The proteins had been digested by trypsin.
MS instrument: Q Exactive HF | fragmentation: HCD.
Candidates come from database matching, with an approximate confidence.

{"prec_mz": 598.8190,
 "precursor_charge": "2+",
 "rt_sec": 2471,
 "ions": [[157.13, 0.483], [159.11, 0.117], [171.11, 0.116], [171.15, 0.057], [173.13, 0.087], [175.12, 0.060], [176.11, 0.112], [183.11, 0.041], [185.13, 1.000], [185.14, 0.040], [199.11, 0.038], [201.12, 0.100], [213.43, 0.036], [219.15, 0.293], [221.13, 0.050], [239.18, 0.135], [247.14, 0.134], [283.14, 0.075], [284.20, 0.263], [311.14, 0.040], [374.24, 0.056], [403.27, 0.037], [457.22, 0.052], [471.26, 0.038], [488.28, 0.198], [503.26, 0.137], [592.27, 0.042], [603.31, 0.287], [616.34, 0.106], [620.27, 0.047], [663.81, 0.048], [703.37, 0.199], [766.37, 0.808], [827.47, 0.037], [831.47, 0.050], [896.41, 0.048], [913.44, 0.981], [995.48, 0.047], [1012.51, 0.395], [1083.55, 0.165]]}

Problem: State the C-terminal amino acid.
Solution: That is lysine (K).

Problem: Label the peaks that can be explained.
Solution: 374.24 is y3+ | 488.28 is y4+ | 603.31 is y5+ | 766.37 is y6+ | 913.44 is y7+ | 457.22 is y7++ | 1012.51 is y8+ | 1083.55 is y9+ | 185.13 is b2+ | 284.20 is b3+ | 471.26 is y4-NH3+ | 896.41 is y7-NH3+ | 995.48 is y8-NH3+ | 157.13 is a2+ | 171.11 is internal AV | 219.15 is internal VF-CO | 247.14 is internal VF | 283.14 is internal FY-CO | 311.14 is internal FY

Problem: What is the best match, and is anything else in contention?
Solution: LAVFYDNNLK - 99%

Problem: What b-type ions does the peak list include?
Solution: b2 and b3.

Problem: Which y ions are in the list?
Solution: y3, y4, y5, y6, y7, y8 and y9.

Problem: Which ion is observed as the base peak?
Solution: The signal at m/z 185.13 corresponds to b2+, namely the first 2 residues (LA), charge 1+.

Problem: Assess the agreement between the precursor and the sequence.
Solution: The deviation from the calculated m/z of 598.8191 is -0.2 ppm.